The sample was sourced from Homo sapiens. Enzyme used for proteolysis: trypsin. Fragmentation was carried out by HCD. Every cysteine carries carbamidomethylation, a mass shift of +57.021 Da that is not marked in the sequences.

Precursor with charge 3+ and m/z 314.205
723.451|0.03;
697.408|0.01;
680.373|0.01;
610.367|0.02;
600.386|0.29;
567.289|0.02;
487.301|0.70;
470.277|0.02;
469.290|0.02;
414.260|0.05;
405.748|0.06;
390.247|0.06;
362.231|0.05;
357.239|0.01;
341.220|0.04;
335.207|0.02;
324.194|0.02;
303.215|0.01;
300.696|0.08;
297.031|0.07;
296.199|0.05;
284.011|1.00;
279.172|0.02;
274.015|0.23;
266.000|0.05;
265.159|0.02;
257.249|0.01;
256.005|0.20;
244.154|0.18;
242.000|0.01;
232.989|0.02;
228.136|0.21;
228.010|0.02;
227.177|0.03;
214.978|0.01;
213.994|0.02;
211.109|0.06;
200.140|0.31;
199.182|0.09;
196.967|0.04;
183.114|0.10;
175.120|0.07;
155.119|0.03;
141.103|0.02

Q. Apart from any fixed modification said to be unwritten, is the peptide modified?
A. The answer is no.

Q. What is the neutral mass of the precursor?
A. 939.593 Da [(m/z − 1.00728) × 3].

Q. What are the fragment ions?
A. 487.301 is y4, 200.140 is a2, 600.386 is y5, 228.136 is b2, 244.154 is y4++, 199.182 is int(IL-CO), 300.696 is y5++, 175.120 is y1, 211.109 is b2-NH3, 405.748 is y7-NH3++, 390.247 is y3, 414.260 is y7++, 341.220 is b3, 227.177 is int(IL), 469.290 is y4-H2O, 470.277 is y4-NH3, 324.194 is b3-NH3, 303.215 is y2, 357.239 is y6++

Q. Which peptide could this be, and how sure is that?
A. LNILPSKR (99%)

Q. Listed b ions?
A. b2 and b3.

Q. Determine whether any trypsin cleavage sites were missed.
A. The enzyme failed to cut after K7, giving a count of 1.